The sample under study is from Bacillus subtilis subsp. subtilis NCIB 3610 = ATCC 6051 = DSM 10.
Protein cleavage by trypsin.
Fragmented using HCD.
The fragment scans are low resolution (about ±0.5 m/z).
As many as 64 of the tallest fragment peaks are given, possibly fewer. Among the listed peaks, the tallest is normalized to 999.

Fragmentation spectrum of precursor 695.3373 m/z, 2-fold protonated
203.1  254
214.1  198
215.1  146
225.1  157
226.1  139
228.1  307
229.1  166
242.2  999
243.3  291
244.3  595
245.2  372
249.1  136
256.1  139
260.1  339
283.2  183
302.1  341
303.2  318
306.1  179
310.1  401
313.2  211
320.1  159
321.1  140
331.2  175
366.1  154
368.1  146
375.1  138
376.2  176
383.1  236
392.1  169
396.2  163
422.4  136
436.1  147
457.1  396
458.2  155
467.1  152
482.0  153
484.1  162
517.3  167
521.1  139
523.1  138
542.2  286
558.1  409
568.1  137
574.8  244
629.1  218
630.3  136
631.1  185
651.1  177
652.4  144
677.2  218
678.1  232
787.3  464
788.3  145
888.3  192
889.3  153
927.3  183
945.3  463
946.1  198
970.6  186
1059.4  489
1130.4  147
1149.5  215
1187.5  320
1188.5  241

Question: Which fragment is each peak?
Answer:
310.1 y2
457.1 y3
558.1 y4
629.1 y5
787.3 y7
888.3 y8
945.3 y9
1059.4 y10
1130.4 y11
1187.5 y12
203.1 b2
260.1 b3
331.2 b4
927.3 y9-18
313.2 b4-18
484.1 b6-18
458.2 y3+i
788.3 y7+i
1188.5 y12+i

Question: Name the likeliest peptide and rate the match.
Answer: TTGANGTGTATFYK
Certainty: very strong

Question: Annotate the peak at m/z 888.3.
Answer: The peak at m/z 888.3 belongs to y8, i.e. the last 8 residues (TGTATFYK), charge 1+.

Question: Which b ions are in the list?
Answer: b2, b3 and b4.

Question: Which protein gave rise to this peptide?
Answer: Phage-like element PBSX protein XkdM (xkdM, P54332), residues 52 to 65; number of other genes with the same peptide: 1.

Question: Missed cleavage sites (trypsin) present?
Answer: No missed cleavages.